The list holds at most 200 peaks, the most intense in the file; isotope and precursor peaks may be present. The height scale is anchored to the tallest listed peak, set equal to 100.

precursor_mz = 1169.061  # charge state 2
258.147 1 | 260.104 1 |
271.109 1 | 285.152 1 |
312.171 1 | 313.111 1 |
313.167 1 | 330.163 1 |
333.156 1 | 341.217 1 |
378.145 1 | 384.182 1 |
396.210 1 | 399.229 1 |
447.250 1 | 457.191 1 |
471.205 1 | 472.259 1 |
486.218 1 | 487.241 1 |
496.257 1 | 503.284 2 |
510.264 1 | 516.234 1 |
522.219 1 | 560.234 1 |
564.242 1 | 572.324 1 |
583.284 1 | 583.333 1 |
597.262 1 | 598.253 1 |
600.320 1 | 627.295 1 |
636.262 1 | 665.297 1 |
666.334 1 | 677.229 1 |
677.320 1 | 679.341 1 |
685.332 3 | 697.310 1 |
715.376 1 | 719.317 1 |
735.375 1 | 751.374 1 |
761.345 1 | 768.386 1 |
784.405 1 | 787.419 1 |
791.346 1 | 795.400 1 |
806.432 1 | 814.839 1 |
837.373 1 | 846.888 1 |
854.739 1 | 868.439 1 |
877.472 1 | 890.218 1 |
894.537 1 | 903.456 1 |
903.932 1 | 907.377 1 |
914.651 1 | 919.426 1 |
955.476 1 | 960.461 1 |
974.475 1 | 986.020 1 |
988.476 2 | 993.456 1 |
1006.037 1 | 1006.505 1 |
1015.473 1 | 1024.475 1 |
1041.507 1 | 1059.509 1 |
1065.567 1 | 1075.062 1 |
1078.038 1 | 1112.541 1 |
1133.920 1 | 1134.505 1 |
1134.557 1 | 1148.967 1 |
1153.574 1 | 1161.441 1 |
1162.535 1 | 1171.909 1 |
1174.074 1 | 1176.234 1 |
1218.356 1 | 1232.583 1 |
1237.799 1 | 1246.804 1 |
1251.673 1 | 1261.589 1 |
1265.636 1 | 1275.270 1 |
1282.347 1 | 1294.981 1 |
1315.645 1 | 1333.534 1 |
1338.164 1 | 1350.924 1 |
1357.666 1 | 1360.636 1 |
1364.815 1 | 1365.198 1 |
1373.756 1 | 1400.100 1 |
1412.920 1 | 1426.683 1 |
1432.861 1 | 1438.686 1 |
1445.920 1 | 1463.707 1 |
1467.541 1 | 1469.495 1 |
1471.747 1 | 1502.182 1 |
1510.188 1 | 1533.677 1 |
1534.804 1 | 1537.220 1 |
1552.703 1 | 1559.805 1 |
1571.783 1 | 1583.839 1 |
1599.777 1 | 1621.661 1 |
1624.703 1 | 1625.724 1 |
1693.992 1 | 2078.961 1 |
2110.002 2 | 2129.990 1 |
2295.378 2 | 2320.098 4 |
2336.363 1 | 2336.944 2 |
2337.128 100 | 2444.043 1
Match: NILMQLYEANSEHAGYLNEK - about even
Assigned peaks: 2337.13 (p), 2110.00 (y18), 503.28 (y4), 988.48 (b8-NH3), 472.26 (b4), 600.32 (b5), 583.28 (b5-NH3), 572.32 (a5), 1059.51 (b9-NH3), 1261.59 (y11), 341.22 (b3), 666.33 (y5), 974.48 (b17++), 258.15 (y2-H2O), 1624.70 (y14)

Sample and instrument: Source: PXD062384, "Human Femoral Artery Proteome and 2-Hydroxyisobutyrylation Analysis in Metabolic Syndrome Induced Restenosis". The sample was taken from Homo sapiens. Proteins were proteolysed with trypsin. For these measurements the instrument was timsTOF Pro. These are deconvoluted peaks, so an ion of higher charge, the precursor included, can appear at its 1+ m/z.